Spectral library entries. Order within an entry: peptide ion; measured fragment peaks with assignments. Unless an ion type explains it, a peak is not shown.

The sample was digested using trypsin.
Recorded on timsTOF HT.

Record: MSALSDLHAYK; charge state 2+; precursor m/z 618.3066
84.080 23 immonium K-17
86.095 13 immonium L/I
201.072 42 b2-18
219.078 42 b2
272.105 100 b3-18
272.159 14 SAL internal
290.118 51 b3
310.175 21 y2
322.187 20 LHA internal
381.218 13 y3
518.273 26 y4
Match confidence: 98%